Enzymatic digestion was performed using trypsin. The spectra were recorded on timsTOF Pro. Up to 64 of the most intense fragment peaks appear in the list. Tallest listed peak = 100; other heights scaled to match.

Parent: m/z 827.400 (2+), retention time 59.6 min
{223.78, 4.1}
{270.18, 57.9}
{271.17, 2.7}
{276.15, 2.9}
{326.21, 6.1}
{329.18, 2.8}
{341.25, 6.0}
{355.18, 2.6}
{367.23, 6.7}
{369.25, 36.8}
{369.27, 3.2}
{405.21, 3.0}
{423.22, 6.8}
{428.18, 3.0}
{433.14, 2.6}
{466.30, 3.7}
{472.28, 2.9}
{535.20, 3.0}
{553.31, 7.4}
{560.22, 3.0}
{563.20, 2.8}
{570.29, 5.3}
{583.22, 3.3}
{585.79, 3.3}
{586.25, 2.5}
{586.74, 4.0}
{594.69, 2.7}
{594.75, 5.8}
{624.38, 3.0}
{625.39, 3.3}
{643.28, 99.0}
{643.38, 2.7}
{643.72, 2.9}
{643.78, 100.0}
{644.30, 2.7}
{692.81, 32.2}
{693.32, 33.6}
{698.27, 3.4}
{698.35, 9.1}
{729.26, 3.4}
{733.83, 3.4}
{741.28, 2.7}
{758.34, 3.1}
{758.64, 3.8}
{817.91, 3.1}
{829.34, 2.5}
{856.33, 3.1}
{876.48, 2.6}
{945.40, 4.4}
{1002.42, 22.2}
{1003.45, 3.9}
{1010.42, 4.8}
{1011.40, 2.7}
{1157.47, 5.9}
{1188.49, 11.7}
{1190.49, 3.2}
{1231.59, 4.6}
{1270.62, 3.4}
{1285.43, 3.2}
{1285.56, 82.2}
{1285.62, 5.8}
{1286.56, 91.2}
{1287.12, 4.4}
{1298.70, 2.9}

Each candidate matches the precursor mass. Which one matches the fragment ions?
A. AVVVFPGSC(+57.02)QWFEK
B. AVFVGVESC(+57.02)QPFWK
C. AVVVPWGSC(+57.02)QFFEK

C, namely AVVVPWGSC(+57.02)QFFEK.

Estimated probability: 0.99
Marked peaks: 276.15 is y2, 423.22 is y3, 570.29 is y4, 698.35 is y5, 945.40 is y7, 1002.42 is y8, 1188.49 is y9, 594.75 is y9²⁺, 1285.56 is y10, 643.28 is y10²⁺, 692.81 is y11²⁺, 270.18 is b3, 369.25 is b4, 466.30 is b5, 1231.59 is b11, 405.21 is y3-H2O, 586.25 is y9-NH3²⁺, 733.83 is y12-NH3²⁺, 341.25 is a4, 643.78 is y10²⁺ M+1, 693.32 is y11²⁺ M+1, 1286.56 is y10 M+1